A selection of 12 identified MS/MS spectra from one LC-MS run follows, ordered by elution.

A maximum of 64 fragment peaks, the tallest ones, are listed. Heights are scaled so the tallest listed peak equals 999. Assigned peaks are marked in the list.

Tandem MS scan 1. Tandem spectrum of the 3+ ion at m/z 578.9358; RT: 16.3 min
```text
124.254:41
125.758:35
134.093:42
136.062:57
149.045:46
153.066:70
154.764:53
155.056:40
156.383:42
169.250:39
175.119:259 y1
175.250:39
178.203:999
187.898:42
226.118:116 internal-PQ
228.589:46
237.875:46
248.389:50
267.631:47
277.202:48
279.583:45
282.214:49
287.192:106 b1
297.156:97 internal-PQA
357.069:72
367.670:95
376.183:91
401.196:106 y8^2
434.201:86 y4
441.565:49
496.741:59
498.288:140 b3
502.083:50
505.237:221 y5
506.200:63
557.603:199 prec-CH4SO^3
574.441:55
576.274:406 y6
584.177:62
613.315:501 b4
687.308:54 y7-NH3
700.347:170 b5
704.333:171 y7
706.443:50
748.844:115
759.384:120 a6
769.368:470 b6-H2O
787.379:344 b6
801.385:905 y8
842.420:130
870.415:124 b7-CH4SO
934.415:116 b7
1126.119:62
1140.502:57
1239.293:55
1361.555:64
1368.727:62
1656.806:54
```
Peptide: (+229.16)-GPNDSSM(+15.99)PQAASGDR
Posterior probability: 99%
Could also be: none found
Molecular formula: C65[13C]4H112N21[15N]O28S; Bonds covered: 11 of 14; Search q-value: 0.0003; Species: Mus musculus; Order taken from the database: P2-N3, S12-D14

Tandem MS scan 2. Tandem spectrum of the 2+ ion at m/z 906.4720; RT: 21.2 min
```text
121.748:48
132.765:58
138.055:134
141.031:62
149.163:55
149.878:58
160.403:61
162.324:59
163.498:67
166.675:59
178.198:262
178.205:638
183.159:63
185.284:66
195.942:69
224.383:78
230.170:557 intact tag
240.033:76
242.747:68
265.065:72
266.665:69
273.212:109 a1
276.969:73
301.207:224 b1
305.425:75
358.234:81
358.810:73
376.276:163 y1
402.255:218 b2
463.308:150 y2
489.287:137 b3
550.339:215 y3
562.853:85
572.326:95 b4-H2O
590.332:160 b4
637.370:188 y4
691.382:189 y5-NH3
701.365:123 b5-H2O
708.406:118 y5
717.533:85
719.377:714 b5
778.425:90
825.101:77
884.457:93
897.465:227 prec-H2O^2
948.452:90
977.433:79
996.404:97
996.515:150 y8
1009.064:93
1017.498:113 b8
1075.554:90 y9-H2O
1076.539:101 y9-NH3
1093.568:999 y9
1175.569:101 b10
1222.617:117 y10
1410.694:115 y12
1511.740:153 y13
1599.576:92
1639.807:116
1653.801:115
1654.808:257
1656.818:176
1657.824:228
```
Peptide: (+229.16)-ATSTEPSNSASSSK(+229.16)
Posterior probability: 99%
Could also be: none found
Molecular formula: C68[13C]8H128N18[15N]2O30; Bonds covered: 12 of 13; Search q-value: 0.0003; Species: Mus musculus; Order taken from the database: S7-N8

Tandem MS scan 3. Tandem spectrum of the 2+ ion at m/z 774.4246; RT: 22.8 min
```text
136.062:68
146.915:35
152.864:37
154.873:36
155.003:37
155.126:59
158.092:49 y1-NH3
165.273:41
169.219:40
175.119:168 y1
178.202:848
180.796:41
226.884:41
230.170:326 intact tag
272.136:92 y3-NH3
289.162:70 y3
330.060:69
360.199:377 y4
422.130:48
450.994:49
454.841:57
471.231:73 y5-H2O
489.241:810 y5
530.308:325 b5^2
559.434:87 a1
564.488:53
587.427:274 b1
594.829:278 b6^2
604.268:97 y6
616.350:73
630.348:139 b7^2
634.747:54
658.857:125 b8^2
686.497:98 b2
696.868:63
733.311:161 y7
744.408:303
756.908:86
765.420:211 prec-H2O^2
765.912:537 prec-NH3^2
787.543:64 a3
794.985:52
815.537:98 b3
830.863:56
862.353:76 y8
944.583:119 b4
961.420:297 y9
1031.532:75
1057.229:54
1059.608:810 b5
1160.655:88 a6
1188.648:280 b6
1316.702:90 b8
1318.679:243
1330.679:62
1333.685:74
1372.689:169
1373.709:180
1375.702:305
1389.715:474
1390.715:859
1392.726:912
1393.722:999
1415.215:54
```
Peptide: (+229.16)-K(+229.16)VEEDEAGGR
Posterior probability: 99%
Could also be: none found
Molecular formula: C59[13C]8H112N16[15N]2O23; Bonds covered: 9 of 9; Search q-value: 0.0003; Species: Mus musculus; Order taken from the database: none

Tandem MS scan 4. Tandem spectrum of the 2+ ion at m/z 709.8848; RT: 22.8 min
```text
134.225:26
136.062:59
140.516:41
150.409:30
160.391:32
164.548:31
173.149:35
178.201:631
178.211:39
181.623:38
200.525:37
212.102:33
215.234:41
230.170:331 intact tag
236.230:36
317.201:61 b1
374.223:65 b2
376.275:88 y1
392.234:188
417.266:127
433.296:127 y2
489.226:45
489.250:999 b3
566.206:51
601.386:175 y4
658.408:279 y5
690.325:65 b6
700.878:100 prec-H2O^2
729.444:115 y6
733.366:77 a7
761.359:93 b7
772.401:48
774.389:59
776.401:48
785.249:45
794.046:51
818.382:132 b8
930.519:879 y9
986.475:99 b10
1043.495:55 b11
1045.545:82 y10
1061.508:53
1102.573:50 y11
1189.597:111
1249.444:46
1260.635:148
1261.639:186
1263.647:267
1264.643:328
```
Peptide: (+229.16)-SGDGGSAGPAGK(+229.16)
Posterior probability: 99%
Could also be: none found
Molecular formula: C53[13C]8H101N15[15N]2O21; Bonds covered: 8 of 11; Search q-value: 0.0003; Species: Mus musculus; Order taken from the database: G4-S6, P9-A10

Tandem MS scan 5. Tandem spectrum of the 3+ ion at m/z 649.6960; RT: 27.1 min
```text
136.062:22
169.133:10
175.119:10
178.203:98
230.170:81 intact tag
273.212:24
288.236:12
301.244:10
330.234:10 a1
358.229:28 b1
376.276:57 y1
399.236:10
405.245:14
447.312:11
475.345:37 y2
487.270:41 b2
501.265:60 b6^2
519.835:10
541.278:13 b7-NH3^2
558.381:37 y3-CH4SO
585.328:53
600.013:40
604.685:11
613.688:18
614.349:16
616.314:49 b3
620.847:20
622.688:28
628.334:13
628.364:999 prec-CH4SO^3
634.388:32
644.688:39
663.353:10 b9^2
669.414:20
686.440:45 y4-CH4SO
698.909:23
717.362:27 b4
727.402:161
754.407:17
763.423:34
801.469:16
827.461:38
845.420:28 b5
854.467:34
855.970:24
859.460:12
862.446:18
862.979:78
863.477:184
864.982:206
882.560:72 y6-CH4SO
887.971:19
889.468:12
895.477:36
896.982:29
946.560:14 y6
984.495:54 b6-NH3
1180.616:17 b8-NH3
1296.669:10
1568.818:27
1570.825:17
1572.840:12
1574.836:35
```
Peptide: (+229.16)-QEETQRPVQM(+15.99)VK(+229.16)
Posterior probability: 90%
Could also be: none found
Molecular formula: C77[13C]8H145N21[15N]2O26S; Bonds covered: 9 of 11; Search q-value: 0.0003; Species: Mus musculus; Order taken from the database: P7-Q9

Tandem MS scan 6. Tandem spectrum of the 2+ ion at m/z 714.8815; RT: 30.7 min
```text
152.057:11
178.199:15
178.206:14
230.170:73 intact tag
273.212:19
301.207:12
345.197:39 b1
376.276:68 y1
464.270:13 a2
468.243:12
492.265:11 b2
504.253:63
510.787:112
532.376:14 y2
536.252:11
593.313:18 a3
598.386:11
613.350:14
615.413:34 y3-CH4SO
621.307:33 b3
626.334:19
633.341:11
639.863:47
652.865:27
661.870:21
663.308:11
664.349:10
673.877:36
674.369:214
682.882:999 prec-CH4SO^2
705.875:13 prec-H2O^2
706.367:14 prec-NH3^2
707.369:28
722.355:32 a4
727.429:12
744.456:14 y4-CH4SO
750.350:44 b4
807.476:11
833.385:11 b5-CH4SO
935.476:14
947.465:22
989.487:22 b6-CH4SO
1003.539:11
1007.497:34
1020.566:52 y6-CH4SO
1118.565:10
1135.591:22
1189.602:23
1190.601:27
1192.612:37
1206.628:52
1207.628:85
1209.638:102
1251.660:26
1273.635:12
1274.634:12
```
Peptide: (+229.16)-DFEEM(+15.99)RK(+229.16)
Posterior probability: 90%
Could also be: none found
Molecular formula: C56[13C]8H103N13[15N]2O19S; Bonds covered: 6 of 6; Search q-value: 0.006; Species: Mus musculus; Order taken from the database: none

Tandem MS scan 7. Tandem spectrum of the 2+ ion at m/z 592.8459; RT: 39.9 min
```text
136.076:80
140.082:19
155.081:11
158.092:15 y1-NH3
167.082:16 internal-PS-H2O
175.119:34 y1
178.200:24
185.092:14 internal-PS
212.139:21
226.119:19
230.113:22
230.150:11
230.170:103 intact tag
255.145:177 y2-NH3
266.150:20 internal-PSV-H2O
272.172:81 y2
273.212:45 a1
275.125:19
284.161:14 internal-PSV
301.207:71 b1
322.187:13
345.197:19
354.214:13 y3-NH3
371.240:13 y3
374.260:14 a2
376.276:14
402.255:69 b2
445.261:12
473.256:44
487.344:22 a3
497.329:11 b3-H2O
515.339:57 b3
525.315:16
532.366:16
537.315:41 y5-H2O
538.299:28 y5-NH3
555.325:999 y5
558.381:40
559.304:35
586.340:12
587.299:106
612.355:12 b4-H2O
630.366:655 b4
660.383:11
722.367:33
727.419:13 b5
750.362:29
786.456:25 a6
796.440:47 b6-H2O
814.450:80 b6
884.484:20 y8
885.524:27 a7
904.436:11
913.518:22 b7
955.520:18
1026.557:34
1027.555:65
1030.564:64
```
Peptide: (+229.16)-ATLDPSVPR
Posterior probability: 99%
Could also be: none found
Molecular formula: C49[13C]4H90N13[15N]O16; Bonds covered: 8 of 8; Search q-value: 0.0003; Species: Mus musculus; Order taken from the database: none

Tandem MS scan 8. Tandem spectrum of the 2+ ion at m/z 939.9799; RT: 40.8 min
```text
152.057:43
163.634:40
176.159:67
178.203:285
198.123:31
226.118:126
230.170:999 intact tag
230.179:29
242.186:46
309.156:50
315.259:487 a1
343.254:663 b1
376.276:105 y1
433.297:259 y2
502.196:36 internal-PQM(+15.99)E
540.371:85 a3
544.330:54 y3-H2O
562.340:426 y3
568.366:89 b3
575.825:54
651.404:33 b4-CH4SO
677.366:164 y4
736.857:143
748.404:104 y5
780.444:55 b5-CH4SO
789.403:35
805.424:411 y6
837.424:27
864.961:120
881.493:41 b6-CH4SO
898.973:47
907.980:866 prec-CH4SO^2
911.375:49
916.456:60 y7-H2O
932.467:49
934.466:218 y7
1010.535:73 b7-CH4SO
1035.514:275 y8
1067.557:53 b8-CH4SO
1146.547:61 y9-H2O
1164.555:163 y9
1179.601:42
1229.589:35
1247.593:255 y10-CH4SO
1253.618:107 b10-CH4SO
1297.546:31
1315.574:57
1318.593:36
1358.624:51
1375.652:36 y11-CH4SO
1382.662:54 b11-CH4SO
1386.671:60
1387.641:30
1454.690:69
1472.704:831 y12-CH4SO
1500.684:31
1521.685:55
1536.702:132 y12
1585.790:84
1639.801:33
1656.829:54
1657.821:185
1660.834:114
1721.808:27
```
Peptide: (+229.16)-LPQM(+15.99)ETEGADEGK(+229.16)
Posterior probability: 99%
Could also be: none found
Molecular formula: C73[13C]8H133N17[15N]2O29S; Bonds covered: 11 of 12; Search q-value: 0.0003; Species: Mus musculus; Order taken from the database: P2-Q3

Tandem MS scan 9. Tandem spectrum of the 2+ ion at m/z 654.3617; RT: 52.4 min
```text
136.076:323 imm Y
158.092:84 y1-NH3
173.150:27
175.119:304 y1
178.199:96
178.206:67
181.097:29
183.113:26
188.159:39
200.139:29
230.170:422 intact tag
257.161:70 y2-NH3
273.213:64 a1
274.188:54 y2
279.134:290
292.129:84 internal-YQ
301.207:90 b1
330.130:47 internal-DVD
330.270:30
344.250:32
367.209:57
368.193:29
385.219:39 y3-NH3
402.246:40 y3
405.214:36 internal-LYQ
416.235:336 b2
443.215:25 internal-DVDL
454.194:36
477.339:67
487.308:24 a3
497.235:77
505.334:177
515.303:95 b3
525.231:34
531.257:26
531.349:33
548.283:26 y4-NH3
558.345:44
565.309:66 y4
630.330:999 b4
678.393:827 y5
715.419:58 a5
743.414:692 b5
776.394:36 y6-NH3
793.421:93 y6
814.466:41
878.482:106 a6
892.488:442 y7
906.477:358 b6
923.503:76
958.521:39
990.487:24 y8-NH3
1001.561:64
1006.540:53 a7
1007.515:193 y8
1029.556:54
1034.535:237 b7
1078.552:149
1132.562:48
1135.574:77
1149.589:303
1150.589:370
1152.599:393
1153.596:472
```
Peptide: (+229.16)-ADVDLYQVR
Posterior probability: 99%
Could also be: none found
Molecular formula: C55[13C]4H95N14[15N]O18; Bonds covered: 8 of 8; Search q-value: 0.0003; Species: Mus musculus; Order taken from the database: none

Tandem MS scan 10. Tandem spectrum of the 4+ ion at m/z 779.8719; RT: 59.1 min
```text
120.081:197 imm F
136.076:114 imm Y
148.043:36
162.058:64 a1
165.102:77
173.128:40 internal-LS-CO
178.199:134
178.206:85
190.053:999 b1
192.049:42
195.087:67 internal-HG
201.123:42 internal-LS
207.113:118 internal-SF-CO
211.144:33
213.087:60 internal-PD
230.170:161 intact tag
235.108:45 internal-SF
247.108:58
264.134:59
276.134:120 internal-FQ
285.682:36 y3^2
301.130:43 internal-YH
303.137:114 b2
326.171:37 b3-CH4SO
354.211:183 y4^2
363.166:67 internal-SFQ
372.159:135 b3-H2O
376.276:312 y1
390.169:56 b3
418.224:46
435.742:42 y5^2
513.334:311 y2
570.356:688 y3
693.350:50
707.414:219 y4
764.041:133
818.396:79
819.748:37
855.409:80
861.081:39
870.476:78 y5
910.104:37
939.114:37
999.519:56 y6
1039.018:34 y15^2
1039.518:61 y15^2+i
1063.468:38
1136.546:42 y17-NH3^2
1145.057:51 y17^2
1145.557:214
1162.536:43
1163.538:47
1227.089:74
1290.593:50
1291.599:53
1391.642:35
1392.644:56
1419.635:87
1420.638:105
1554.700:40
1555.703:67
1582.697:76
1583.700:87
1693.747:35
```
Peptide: (+42.01)-M(+15.99)LSFQYPDVYRDETSVQEYHGHK(+229.16)
Posterior probability: 99%
Could also be: none found
Molecular formula: C136[13C]4H203N34[15N]O44S; Bonds covered: 11 of 22; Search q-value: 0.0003; Species: Mus musculus; Order taken from the database: F4-Y6, P7-D8, V9-Q17

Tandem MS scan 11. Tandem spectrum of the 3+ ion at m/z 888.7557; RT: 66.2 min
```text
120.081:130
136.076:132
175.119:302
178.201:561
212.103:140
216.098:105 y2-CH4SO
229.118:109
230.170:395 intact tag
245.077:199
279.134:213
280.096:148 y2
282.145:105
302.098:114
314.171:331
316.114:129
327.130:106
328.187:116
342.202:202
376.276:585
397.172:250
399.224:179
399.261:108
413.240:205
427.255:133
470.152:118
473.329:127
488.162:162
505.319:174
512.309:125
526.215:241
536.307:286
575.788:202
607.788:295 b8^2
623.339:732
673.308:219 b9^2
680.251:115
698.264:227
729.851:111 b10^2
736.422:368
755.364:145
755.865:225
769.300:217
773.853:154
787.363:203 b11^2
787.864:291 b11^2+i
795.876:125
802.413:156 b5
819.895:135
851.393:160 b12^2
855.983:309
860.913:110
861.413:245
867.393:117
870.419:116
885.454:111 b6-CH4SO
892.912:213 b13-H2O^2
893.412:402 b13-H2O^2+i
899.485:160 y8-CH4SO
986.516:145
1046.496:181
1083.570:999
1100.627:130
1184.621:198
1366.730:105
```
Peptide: (+229.16)-EENLSM(+15.99)HQMLDQTLLELNNM(+15.99)
Posterior probability: 85%
Could also be: anything else (15%)
Molecular formula: C107[13C]4H183N28[15N]O40S3; Bonds covered: 7 of 19; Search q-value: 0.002; Order taken from the database: E1-S5, M6-Q8, T13-N18, N19-M20

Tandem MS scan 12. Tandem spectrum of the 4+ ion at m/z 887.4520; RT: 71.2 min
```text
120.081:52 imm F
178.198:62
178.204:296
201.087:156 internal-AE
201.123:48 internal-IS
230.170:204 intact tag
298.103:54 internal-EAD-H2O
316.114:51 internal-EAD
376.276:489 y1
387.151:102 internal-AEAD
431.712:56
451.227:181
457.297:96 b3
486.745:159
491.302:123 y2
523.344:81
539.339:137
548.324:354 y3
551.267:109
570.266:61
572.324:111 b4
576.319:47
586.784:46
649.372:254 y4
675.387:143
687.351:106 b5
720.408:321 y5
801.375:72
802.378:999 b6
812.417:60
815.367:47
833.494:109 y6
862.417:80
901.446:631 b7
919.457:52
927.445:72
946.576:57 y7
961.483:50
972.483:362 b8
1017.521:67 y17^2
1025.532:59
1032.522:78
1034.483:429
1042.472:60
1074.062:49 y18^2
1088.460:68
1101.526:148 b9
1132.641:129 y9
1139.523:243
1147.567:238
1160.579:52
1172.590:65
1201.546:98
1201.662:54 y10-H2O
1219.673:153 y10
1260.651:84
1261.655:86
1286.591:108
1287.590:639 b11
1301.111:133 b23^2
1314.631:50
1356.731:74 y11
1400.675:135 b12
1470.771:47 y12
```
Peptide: (+229.16)-GAVDDDVAEADIISTVEFNHSGELLATGDK(+229.16)
Posterior probability: 99%
Could also be: none found
Molecular formula: C147[13C]8H246N36[15N]2O56; Bonds covered: 21 of 29; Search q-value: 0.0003; Species: Mus musculus; Order taken from the database: G1-V3, A10-D11, S14-F18, G22-E23
Looks chimeric with: (+229.16)-EVM(+15.99)QEVAQLSQFDEELYK(+229.16), 3+, precursor 887.46. Ions: y2 539.339; b5 862.417; b6 961.483; y6 1025.532; b7 1032.522; b8 1160.579

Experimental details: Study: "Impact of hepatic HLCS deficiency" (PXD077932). Sample from Mus musculus. The sample: run type: fraction series; material: liver; genotype: Hlcs floxed; time: 24 h fasted; tmt mix: eGFP-injected control and iCre-injected Hlcs liver knockout; fraction: 18. Proteins were proteolysed with trypsin. Spectra were acquired by HCD fragmentation; the instrument was Orbitrap Fusion Lumos.